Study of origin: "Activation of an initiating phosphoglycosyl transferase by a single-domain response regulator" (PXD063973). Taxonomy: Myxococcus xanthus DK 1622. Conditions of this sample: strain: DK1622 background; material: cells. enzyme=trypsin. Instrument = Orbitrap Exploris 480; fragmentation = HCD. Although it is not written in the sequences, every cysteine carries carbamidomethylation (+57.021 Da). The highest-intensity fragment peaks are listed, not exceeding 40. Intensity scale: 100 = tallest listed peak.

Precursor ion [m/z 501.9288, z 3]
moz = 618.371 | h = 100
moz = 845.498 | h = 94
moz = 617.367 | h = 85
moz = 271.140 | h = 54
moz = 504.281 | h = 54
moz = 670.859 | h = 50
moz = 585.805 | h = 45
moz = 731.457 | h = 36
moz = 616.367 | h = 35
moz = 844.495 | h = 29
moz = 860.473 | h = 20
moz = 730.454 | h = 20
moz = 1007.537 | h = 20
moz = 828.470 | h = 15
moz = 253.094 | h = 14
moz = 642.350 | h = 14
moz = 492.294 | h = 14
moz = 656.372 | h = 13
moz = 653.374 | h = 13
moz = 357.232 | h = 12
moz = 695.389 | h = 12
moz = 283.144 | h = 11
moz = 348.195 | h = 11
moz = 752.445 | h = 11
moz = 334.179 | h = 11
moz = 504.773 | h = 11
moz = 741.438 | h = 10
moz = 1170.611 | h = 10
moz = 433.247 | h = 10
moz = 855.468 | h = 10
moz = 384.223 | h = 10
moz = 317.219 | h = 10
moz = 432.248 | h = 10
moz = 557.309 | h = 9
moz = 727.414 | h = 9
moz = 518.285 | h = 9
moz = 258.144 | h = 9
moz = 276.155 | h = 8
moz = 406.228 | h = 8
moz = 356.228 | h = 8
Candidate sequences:
* YGIYFDKVEIEK	99%
Molecular formula: C72H106N14O21
Monoisotopic mass: 1502.7657 Da
Mass error: -0.7 ppm
Protein's organism: Myxococcus xanthus
Precursor neutral mass: 1502.765 Da
Order taken from the database: D6-V8, E9-I10, E11-K12
Interpreted peaks: y2 = 276.155, y4 = 518.285, y7 = 860.473, y8 = 1007.537, y8^2 = 504.281, y9 = 1170.611, y9^2 = 585.805, y10^2 = 642.350, y11^2 = 670.859, b3 = 334.179, y2-H2O = 258.144